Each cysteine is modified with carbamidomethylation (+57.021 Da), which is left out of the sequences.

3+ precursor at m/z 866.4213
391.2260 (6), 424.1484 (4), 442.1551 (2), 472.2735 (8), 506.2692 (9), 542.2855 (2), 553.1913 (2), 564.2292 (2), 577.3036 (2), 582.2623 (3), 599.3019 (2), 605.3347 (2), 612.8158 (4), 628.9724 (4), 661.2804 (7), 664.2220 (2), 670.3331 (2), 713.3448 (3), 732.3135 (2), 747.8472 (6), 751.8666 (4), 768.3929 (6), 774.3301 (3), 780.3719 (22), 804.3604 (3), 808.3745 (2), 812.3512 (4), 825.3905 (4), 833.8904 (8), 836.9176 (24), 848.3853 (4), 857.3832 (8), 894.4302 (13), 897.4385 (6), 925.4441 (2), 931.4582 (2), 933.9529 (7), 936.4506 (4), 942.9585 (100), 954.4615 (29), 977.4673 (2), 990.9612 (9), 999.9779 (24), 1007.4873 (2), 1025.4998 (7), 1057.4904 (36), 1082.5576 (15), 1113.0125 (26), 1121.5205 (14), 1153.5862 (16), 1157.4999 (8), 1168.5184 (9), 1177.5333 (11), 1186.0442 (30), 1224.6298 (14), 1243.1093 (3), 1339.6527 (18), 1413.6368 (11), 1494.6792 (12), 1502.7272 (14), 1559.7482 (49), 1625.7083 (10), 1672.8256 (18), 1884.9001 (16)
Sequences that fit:
- LLEQDNPDLGYDAAKGEYVDMIK, 99%
PTMs: none; Elemental formula: C114H177N27O40S; Theoretical neutral mass: 2596.2367 Da; Precursor error: +2.1 ppm; Intensity explained: 79%; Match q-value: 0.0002; Precursor neutral mass: 2596.242 Da; Residues the ladder does not order: D20-K23
Peak identities:
m/z 442.1551: internal DNPD
m/z 506.2692: y4
m/z 577.3036: y10^2
m/z 599.3019: b5
m/z 605.3347: y5
m/z 612.8158: y11^2
m/z 661.2804: internal PDLGYD
m/z 670.3331: y12^2
m/z 713.3448: b6
m/z 751.8666: y13^2
m/z 768.3929: y6
m/z 780.3719: y14^2
m/z 836.9176: y15^2
m/z 894.4302: y16^2
m/z 897.4385: y7
m/z 933.9529: y17-H2O^2
m/z 936.4506: y8-H2O
m/z 942.9585: y17^2
m/z 954.4615: y8
m/z 990.9612: y18-H2O^2
m/z 999.9779: y18^2
m/z 1057.4904: y19^2
m/z 1082.5576: y9
m/z 1113.0125: y20-NH3^2
m/z 1121.5205: y20^2
m/z 1153.5862: y10
m/z 1177.5333: y21-NH3^2
m/z 1186.0442: y21^2
m/z 1224.6298: y11
m/z 1339.6527: y12
m/z 1502.7272: y13
m/z 1559.7482: y14
m/z 1672.8256: y15
m/z 1884.9001: y17

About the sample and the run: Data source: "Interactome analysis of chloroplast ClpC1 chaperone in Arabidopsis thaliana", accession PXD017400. Sample species: Arabidopsis thaliana. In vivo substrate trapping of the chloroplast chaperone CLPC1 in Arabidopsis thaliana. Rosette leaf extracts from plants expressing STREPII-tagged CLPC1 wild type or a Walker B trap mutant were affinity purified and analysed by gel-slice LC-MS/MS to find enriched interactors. The sample: material: rosette leaf, StrepTactin affinity eluate. The digestion used trypsin. The measurements were made on Q Exactive.